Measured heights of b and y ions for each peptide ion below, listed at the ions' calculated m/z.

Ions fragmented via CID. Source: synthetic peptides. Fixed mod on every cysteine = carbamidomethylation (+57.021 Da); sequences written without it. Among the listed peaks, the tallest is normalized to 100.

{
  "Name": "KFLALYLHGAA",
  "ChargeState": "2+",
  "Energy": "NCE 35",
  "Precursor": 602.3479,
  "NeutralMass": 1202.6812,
  "peak_mz": [218.114, 276.171, 287.192, 316.164, 355.172, 389.255, 408.224, 425.265, 460.292, 468.257, 493.795, 522.305, 538.300, 557.824, 573.376, 631.320, 736.439, 744.404, 815.441, 849.523, 928.525, 986.582, 1043.604, 1075.594, 1114.641],
  "int": [2, 10, 1, 1, 24, 11, 1, 1, 16, 20, 60, 47, 5, 100, 55, 51, 22, 34, 48, 44, 60, 30, 2, 73, 1],
  "label": ["y3", "b2", "b5^2+", "y6^2+", "y4", "b3", "y8^2+", "b7^2+", "b4", "y5", "b8^2+", "b9^2+", "y10^2+", "b10^2+", "b5", "y6", "b6", "y7", "y8", "b7", "y9", "b8", "b9", "y10", "b10"]
}

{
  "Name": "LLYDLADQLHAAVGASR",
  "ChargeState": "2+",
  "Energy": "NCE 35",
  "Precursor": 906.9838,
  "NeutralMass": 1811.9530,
  "peak_mz": [262.151, 333.188, 390.210, 390.239, 441.251, 489.278, 505.266, 505.281, 560.315, 598.313, 618.350, 627.330, 631.352, 654.855, 689.387, 712.368, 712.383, 768.411, 776.412, 793.900, 804.414, 850.442, 881.495, 932.472, 1009.554, 1045.556, 1124.581, 1182.615, 1195.618, 1253.652, 1308.702, 1324.690, 1423.729, 1423.758, 1480.779, 1551.817, 1586.792, 1638.849],
  "int": [1, 3, 30, 30, 1, 23, 11, 11, 50, 10, 7, 3, 61, 27, 11, 19, 19, 100, 8, 60, 20, 11, 40, 13, 63, 12, 60, 42, 47, 36, 16, 27, 53, 53, 4, 7, 5, 3],
  "label": ["y2", "y3", "y4", "b3", "y9^2+", "y5", "b4", "y10^2+", "y6", "y12^2+", "b5", "b11^2+", "y7", "y13^2+", "b6", "y14^2+", "b13^2+", "y8", "b15^2+", "y15^2+", "b7", "y16^2+", "y9", "b8", "y10", "b9", "y11", "b10", "y12", "b11", "y13", "b12", "y14", "b13", "b14", "b15", "y15", "b16"]
}

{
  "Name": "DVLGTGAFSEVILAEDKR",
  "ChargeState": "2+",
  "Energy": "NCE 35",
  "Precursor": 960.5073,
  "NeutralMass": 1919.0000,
  "peak_mz": [303.214, 328.187, 385.208, 418.241, 486.256, 543.277, 547.283, 580.320, 614.314, 618.321, 689.372, 717.883, 731.405, 761.383, 768.407, 796.918, 844.489, 848.415, 853.460, 873.451, 902.994, 943.557, 977.457, 1072.600, 1076.526, 1159.632, 1189.610, 1302.694, 1306.700, 1373.731, 1377.737, 1434.759, 1502.774, 1535.806, 1592.828, 1617.801, 1705.912, 1745.896],
  "int": [31, 1, 7, 13, 9, 2, 21, 1, 13, 53, 7, 9, 74, 11, 18, 63, 82, 6, 96, 9, 63, 100, 6, 30, 15, 86, 19, 15, 54, 3, 27, 46, 5, 8, 17, 6, 2, 4],
  "label": ["y2", "b3", "b4", "y3", "b5", "b6", "y4", "y10^2+", "b7", "y5", "y12^2+", "y13^2+", "y6", "b8", "y14^2+", "y15^2+", "y7", "b9", "y16^2+", "b17^2+", "y17^2+", "y8", "b10", "y9", "b11", "y10", "b12", "b13", "y11", "b14", "y12", "y13", "b15", "y14", "y15", "b16", "y16", "b17"]
}

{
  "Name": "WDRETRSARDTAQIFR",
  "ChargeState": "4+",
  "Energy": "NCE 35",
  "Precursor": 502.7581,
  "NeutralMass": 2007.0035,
  "peak_mz": [175.119, 218.139, 282.140, 282.169, 294.132, 302.114, 311.151, 317.687, 322.187, 336.186, 344.656, 368.211, 386.864, 422.707, 425.206, 425.725, 435.271, 458.215, 458.888, 466.223, 474.592, 517.606, 525.254, 539.294, 562.948, 563.330, 569.640, 579.792, 582.810, 587.257, 607.982, 611.971, 634.367, 637.305, 688.305, 711.384, 723.348, 735.415, 787.377, 843.919, 844.406, 850.442],
  "int": [1, 1, 1, 1, 1, 1, 1, 1, 1, 1, 1, 1, 1, 1, 6, 6, 3, 2, 1, 1, 100, 1, 3, 1, 6, 6, 1, 1, 4, 18, 1, 4, 2, 1, 1, 1, 1, 3, 1, 1, 1, 1],
  "label": ["y1", "y3^2+", "b6^3+", "y4^2+", "b4^2+", "b2", "b7^3+", "y5^2+", "y2", "y8^3+", "b5^2+", "y6^2+", "b9^3+", "b6^2+", "b10^3+", "y7^2+", "y3", "b3", "b11^3+", "b7^2+", "y12^3+", "y13^3+", "b13^3+", "y9^2+", "b14^3+", "y4", "y14^3+", "b9^2+", "y10^2+", "b4", "y15^3+", "b15^3+", "y5", "b10^2+", "b5", "y12^2+", "b12^2+", "y6", "b13^2+", "b14^2+", "b6", "y7"]
}

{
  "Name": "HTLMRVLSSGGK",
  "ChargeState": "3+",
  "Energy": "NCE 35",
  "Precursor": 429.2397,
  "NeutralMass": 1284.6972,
  "peak_mz": [131.081, 147.113, 204.134, 218.114, 239.114, 242.123, 261.156, 274.656, 320.173, 324.190, 348.188, 352.198, 369.708, 402.240, 426.250, 435.220, 467.761, 469.766, 483.238, 513.282, 524.303, 541.792, 548.304, 570.303, 574.826, 639.340, 647.372, 738.408, 803.473, 851.492, 934.514, 938.524, 1047.598],
  "int": [1, 6, 2, 1, 15, 2, 3, 1, 5, 2, 3, 3, 3, 6, 1, 5, 9, 2, 1, 5, 58, 12, 8, 64, 100, 1, 6, 1, 1, 1, 1, 1, 1],
  "label": ["y3^2+", "y1", "y2", "y5^2+", "b2", "b4^2+", "y3", "y6^2+", "b5^2+", "y7^2+", "y4", "b3", "b6^2+", "y8^2+", "b7^2+", "y5", "y9^2+", "b8^2+", "b4", "b9^2+", "y10^2+", "b10^2+", "y6", "b11^2+", "y11^2+", "b5", "y7", "b6", "y8", "b7", "y9", "b8", "y10"]
}

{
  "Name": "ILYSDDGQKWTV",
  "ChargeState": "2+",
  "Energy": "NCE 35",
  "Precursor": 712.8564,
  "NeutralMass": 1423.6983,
  "peak_mz": [219.134, 227.175, 390.239, 405.213, 417.211, 477.271, 518.241, 533.308, 592.298, 599.772, 603.793, 654.317, 656.314, 661.367, 707.325, 718.388, 764.346, 833.415, 892.405, 948.442, 1020.500, 1035.474, 1198.537, 1206.579, 1307.627, 1311.622],
  "int": [7, 6, 6, 7, 1, 2, 1, 17, 7, 26, 21, 100, 6, 3, 1, 1, 1, 7, 13, 6, 24, 15, 20, 37, 2, 1],
  "label": ["y2", "b2", "b3", "y3", "y7^2+", "b4", "y9^2+", "y4", "b5", "y10^2+", "b10^2+", "b11^2+", "y11^2+", "y5", "b6", "y6", "b7", "y7", "b8", "y8", "b9", "y9", "y10", "b10", "b11", "y11"]
}

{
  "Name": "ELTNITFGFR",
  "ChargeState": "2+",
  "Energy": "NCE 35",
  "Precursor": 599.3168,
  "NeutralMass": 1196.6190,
  "peak_mz": [175.119, 243.134, 322.187, 344.182, 370.708, 379.209, 427.730, 458.225, 478.253, 526.277, 534.795, 571.309, 627.325, 672.356, 740.409, 819.425, 854.452, 876.446, 955.500, 1023.515, 1068.584],
  "int": [2, 3, 6, 1, 1, 26, 1, 2, 9, 31, 1, 16, 100, 5, 14, 3, 9, 2, 17, 3, 1],
  "label": ["y1", "b2", "y2", "b3", "y6^2+", "y3", "y7^2+", "b4", "y8^2+", "y4", "y9^2+", "b5", "y5", "b6", "y6", "b7", "y7", "b8", "y8", "b9", "y9"]
}

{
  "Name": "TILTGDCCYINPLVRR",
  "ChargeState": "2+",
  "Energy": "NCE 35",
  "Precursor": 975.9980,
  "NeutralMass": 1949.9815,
  "peak_mz": [328.223, 331.220, 429.271, 430.288, 486.292, 515.811, 543.373, 595.827, 601.319, 640.425, 675.842, 733.356, 754.468, 761.866, 812.390, 867.552, 868.932, 925.474, 1030.616, 1084.444, 1190.646, 1197.528, 1311.571, 1350.677, 1408.624, 1465.704, 1521.708, 1522.725, 1620.776, 1623.773, 1736.857, 1776.877],
  "int": [1, 1, 1, 1, 1, 1, 1, 2, 1, 3, 100, 2, 2, 2, 4, 1, 7, 1, 1, 1, 1, 1, 1, 2, 1, 1, 1, 1, 1, 1, 1, 5],
  "label": ["b3", "y2", "b4", "y3", "b5", "y8^2+", "y4", "y9^2+", "b6", "y5", "y10^2+", "y11^2+", "y6", "y12^2+", "y13^2+", "y7", "y14^2+", "y15^2+", "y8", "b9", "y9", "b10", "b11", "y10", "b12", "y11", "b13", "y12", "b14", "y13", "y14", "b15"]
}

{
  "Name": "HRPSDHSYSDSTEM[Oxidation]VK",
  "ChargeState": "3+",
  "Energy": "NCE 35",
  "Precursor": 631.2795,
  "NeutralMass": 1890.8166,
  "peak_mz": [246.181, 261.633, 294.167, 297.143, 365.673, 391.220, 393.217, 409.189, 413.187, 478.252, 490.720, 522.259, 534.236, 538.234, 581.750, 591.750, 593.279, 623.307, 635.266, 650.280, 707.793, 710.339, 730.338, 750.311, 751.309, 799.836, 817.370, 823.829, 825.366, 877.886, 912.398, 980.433, 1075.461, 1162.493, 1182.492, 1269.524, 1299.552],
  "int": [6, 2, 23, 11, 41, 4, 12, 69, 1, 4, 38, 10, 22, 3, 6, 69, 100, 66, 1, 44, 1, 51, 28, 17, 4, 21, 10, 30, 38, 5, 79, 1, 48, 23, 2, 1, 3],
  "label": ["y2", "y4^2+", "b2", "b5^2+", "b6^2+", "b3", "y3", "b7^2+", "y7^2+", "b4", "b8^2+", "y4", "b9^2+", "y9^2+", "y10^2+", "b10^2+", "b5", "y5", "b11^2+", "y11^2+", "y12^2+", "y6", "b6", "b13^2+", "y13^2+", "y14^2+", "b7", "b14^2+", "y7", "y15^2+", "y8", "b8", "y9", "y10", "b10", "b11", "y11"]
}

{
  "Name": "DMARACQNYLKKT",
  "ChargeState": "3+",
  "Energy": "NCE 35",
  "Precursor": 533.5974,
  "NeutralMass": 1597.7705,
  "peak_mz": [237.610, 245.173, 247.075, 248.160, 273.129, 318.112, 326.705, 353.144, 376.255, 383.727, 417.173, 447.756, 474.195, 474.213, 489.340, 527.771, 545.250, 555.726, 563.290, 612.268, 641.340, 652.403, 676.316, 676.859, 705.281, 740.363, 742.379, 766.446, 833.339, 894.504, 947.382, 1054.535, 1110.446, 1125.572, 1223.530, 1351.625, 1352.710],
  "int": [1, 2, 9, 12, 1, 2, 4, 5, 7, 4, 5, 3, 30, 30, 43, 46, 6, 19, 4, 6, 8, 17, 3, 49, 11, 100, 4, 12, 11, 2, 10, 1, 5, 1, 11, 1, 2],
  "label": ["b4^2+", "y4^2+", "b2", "y2", "b5^2+", "b3", "y5^2+", "b6^2+", "y3", "y6^2+", "b7^2+", "y7^2+", "b8^2+", "b4", "y4", "y8^2+", "b5", "b9^2+", "y9^2+", "b10^2+", "y10^2+", "y5", "b11^2+", "y11^2+", "b6", "b12^2+", "y12^2+", "y6", "b7", "y7", "b8", "y8", "b9", "y9", "b10", "b11", "y11"]
}